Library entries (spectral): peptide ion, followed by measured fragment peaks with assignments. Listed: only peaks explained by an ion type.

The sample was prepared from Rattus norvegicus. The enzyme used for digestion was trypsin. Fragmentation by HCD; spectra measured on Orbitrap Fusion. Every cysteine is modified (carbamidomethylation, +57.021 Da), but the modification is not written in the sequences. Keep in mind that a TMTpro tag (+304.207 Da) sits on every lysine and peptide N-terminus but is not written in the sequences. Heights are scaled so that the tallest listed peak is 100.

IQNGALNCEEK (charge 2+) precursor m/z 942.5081
BEGIN PEAKS
305.214 (87) tag ion;
390.304 (64) a1;
418.298 (100) b1;
451.320 (62) y1;
546.357 (33) b2;
580.363 (32) y2;
660.400 (22) b3;
709.404 (13) y3;
717.421 (20) b4;
760.462 (14) a5;
788.457 (36) b5;
869.433 (15) y4;
901.543 (15) b6;
902.544 (17) b6 isotope;
934.005 (13) precursor-NH3++;
934.501 (18) precursor-NH3++ isotope;
983.478 (25) y5;
984.481 (25) y5 isotope;
1015.583 (10) b7;
1224.621 (14) y8
END PEAKS
Match probability: 99%

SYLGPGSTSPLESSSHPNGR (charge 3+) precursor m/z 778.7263
BEGIN PEAKS
155.082 (13) int. GP;
183.149 (25) int. PL-CO;
211.144 (12) int. PL;
212.103 (16) int. PN;
224.103 (14) int. PGS-H2O;
242.113 (8) int. PGS;
305.214 (12) tag ion;
340.187 (11) int. PLE;
392.247 (21) b1;
426.210 (9) y4-NH3;
443.236 (69) y4;
555.310 (53) b2;
580.295 (15) y5;
590.789 (13) y11++;
640.399 (10) a3;
667.327 (10) y6;
668.394 (70) b3;
725.415 (100) b4;
754.359 (16) y7;
841.391 (40) y8;
879.489 (13) b6;
966.521 (9) b7;
970.433 (29) y9;
1083.517 (16) y10;
1180.570 (48) y11;
1267.602 (10) y12
END PEAKS
Match probability: 99%